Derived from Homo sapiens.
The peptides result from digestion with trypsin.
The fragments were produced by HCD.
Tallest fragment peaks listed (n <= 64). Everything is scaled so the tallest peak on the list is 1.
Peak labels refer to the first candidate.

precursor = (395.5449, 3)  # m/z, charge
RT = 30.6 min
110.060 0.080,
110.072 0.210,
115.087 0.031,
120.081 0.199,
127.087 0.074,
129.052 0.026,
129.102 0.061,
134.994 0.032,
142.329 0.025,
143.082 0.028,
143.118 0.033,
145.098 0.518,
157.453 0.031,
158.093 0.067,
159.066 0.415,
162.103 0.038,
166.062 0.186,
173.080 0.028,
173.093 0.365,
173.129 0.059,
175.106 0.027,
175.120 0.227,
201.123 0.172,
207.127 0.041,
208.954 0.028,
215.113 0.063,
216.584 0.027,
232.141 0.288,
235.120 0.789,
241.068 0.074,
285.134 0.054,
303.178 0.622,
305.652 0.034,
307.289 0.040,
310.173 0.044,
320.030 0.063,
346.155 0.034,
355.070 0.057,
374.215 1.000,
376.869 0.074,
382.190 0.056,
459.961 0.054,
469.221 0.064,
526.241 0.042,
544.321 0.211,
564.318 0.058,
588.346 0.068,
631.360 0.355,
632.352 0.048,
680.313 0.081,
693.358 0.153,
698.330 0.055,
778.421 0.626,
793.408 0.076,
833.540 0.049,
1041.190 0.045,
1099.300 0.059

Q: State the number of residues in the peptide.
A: 12 residues long.

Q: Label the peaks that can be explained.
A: [(175.120, "y1"), (232.141, "y2"), (303.178, "y3"), (374.215, "y4"), (544.321, "y6"), (778.421, "y8"), (173.093, "b2"), (698.330, "b7"), (158.093, "y1-NH3"), (215.113, "y2-NH3"), (680.313, "b7-H2O"), (145.098, "a2"), (115.087, "int AA-CO"), (143.082, "int AA"), (235.120, "int PH"), (285.134, "int HF"), (382.190, "int PHF"), (469.221, "int PHFS"), (526.241, "int PHFSG"), (110.072, "imm H"), (120.081, "imm F")]

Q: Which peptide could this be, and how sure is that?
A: ATPHFSGLAAGR [very high]

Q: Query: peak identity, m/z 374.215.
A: m/z 374.215 is labelled y4, which refers to the last 4 residues (AAGR), charge 1+.

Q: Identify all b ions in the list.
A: b2 and b7.